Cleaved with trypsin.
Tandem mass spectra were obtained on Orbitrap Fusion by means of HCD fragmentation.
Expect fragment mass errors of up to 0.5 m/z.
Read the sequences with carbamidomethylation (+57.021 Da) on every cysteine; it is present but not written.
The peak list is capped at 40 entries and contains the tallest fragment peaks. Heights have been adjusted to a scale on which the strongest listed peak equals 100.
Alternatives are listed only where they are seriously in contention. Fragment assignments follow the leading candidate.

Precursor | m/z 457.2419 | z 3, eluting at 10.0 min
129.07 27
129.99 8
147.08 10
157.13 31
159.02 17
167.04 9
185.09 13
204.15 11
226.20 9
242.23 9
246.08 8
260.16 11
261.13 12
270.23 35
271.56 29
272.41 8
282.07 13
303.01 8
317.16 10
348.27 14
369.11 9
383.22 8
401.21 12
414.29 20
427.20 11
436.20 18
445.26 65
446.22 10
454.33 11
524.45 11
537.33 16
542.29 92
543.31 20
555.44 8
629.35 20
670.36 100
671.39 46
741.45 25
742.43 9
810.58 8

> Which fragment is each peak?
- y1 +K, 147.08
- y2 +G, 204.15
- y3 +G, 261.13
- y4 +S, 348.27
- y5 +P, 445.26
- y6 +P, 542.29
- y7 +S, 629.35
- b2 +RI, 270.23
- b4 +PS, 454.33
- b6 +TD, 670.36
- b7 +A, 741.45
- y5-H2O, 427.20
- b4-H2O, 436.20
- b5-H2O, 537.33
- b8-H2O, 810.58
- a2, 242.23
- y1-H2O or a1, 129.07
- b5 or b11++, 555.44
- y5 isotope, 446.22
- y6 isotope, 543.31
- b6 isotope, 671.39
- b7 isotope, 742.43

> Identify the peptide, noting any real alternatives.
RIPSTDASPPSGGK (prob. 0.99)

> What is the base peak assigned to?
m/z 670.36 represents b6, namely the first 6 residues (RIPSTD), charge 1+.